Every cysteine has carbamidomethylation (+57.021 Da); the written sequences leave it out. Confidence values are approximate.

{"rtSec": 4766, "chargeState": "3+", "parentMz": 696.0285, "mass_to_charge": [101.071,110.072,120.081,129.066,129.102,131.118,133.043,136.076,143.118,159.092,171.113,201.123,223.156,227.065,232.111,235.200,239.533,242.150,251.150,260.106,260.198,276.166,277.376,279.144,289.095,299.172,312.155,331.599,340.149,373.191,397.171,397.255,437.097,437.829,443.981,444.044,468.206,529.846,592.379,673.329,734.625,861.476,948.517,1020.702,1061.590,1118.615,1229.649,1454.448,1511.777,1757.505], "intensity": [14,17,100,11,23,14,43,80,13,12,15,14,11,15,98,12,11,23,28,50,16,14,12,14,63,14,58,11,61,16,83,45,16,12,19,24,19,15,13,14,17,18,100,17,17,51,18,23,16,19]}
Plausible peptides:
1. [-17.0265]-QDIGACVLQGLSTYSLHLK - firm
Mods: cyclisation to pyroglutamate on the N-terminus
Formula: C92H148N24O29S
Monoisotopic mass: 2085.0565 Da
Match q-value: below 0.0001
Assignments:
ion	m/z
imm Q	101.071
imm H	110.072
internal GA	129.066
y1-H2O	129.102
imm C(cam)	133.043
imm Y	136.076
internal IG-CO	143.118
internal IG	171.113
internal LS	201.123
internal LH-CO	223.156
b2	227.065
internal CV-CO	232.111
internal LQ	242.150
internal LH	251.150
internal CV	260.106
y2	260.198
internal GAC	289.095
internal LQG	299.172
a3	312.155
b3	340.149
internal CVL	373.191
b4	397.171
y3	397.255
b5	468.206
y7	861.476
y8	948.517
y9	1061.590
y10	1118.615
y11-NH3	1229.649

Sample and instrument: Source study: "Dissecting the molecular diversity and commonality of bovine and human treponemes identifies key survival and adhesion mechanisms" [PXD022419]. Conditions of this sample: material: cell pellet. Peptides were generated by digestion with trypsin. The data come from Q Exactive.